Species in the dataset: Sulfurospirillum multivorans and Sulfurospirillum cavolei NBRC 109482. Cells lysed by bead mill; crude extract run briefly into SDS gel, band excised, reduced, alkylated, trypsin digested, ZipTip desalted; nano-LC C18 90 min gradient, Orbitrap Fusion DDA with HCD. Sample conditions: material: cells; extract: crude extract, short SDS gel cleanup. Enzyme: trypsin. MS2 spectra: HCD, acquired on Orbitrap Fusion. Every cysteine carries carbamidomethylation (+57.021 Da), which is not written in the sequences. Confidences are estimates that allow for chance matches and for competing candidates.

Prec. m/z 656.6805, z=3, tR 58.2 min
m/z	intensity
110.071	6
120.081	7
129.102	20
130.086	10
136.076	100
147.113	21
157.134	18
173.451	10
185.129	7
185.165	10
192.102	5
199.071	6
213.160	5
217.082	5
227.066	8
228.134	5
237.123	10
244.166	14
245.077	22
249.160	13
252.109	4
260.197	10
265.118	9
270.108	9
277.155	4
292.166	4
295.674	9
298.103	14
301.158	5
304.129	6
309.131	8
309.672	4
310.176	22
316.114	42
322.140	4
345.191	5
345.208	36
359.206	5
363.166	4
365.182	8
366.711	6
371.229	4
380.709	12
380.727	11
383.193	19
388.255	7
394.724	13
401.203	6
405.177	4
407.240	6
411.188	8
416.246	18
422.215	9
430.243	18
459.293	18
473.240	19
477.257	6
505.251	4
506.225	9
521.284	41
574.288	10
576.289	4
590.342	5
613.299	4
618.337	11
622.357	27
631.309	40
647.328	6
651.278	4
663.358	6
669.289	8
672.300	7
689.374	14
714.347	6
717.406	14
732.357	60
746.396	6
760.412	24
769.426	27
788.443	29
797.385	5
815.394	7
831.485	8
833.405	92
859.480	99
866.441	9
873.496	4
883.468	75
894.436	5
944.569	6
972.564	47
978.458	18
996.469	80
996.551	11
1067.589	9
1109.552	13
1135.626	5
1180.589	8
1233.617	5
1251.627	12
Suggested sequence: VLGHNPVAALYTTGTYYK
How sure: 99%
Runners-up: n/a
Molecular formula: C92H138N22O26
Calculated monoisotopic mass: 1967.0153 Da
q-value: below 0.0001
Observed mass: 1967.020 Da
Ions assigned:
  110.071 imm(H)
  129.102 y1-H2O
  130.086 y1-NH3
  136.076 imm(Y)
  147.113 y1
  157.134 int AL-CO
  185.129 int AL
  185.165 a2
  213.160 b2
  237.123 y3 2+
  249.160 int LY-CO
  252.109 int HN
  265.118 int YT
  277.155 int LY
  292.166 y2-H2O
  301.158 b6-NH3 2+
  304.129 int GTY-H2O
  309.131 int GHN
  309.672 b6 2+
  310.176 y2
  322.140 int GTY
  359.206 b7 2+
  394.724 b8 2+
  407.240 b4
  422.215 int LGHN
  430.243 b9 2+
  473.240 y3
  521.284 b5
  574.288 y4
  590.342 a6
  613.299 y5-H2O
  618.337 b6
  631.309 y5
  714.347 y6-H2O
  717.406 b7
  732.357 y6
  788.443 b8
  815.394 y7-H2O
  831.485 a9
  833.405 y7
  859.480 b9
  944.569 a10
  972.564 b10
  978.458 y8-H2O
  996.469 y8
  1109.552 y9
  1135.626 b11
  1180.589 y10
  1233.617 y11-H2O
  1251.627 y11